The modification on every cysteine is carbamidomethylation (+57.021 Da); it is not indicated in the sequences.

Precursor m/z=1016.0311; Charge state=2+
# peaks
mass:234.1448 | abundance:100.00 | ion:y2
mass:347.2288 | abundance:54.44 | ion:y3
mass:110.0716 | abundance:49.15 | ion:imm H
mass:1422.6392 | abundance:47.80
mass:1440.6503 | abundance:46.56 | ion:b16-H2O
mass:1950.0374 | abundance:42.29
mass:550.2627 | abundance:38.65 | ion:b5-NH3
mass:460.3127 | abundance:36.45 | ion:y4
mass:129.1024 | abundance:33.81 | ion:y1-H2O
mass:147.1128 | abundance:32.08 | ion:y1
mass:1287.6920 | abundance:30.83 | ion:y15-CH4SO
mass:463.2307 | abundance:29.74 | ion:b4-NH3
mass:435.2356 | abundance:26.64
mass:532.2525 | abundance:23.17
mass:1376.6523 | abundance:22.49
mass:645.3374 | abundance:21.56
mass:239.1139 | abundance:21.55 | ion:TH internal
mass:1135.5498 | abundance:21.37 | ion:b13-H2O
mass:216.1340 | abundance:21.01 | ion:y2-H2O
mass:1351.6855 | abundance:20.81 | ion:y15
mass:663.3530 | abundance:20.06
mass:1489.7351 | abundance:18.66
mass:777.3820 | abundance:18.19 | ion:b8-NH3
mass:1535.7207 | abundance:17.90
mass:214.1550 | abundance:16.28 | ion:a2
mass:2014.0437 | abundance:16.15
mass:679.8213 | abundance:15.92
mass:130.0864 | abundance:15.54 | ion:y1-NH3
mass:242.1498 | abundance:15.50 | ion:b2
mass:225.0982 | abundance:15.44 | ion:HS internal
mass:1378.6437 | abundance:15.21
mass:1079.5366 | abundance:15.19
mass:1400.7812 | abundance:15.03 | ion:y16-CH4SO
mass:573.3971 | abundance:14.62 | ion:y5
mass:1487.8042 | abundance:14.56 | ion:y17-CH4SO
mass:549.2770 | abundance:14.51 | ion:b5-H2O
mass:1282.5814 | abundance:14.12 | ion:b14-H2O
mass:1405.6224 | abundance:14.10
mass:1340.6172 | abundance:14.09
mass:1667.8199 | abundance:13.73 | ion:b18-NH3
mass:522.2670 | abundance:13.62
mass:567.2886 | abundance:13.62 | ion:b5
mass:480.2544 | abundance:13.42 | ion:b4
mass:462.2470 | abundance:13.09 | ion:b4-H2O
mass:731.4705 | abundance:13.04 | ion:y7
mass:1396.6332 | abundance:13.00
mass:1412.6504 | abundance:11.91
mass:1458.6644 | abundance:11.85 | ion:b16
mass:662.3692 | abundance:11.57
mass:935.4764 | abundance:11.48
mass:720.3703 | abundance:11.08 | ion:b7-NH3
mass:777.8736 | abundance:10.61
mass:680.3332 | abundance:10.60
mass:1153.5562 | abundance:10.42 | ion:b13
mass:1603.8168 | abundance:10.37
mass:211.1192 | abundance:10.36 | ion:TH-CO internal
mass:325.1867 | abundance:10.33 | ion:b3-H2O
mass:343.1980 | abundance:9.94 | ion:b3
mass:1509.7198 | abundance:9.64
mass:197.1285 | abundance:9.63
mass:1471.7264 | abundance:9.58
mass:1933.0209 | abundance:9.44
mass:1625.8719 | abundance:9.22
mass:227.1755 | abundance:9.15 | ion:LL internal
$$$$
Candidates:
1. QLTHSLGGGTGSGM(ox)GTLLISK, 60%
2. QLTHSLGGGTGSGM(ox)GTLLLSK, 35%
Mass alone cannot separate the I and L versions.
Precursor neutral mass: 2030.048 Da

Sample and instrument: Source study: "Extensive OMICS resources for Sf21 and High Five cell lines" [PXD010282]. Species in the dataset: Spodoptera frugiperda and Trichoplusia ni. Enzyme used for proteolysis: trypsin. Multiply charged fragments may be listed at their singly charged m/z, since the data were charge-deconvoluted.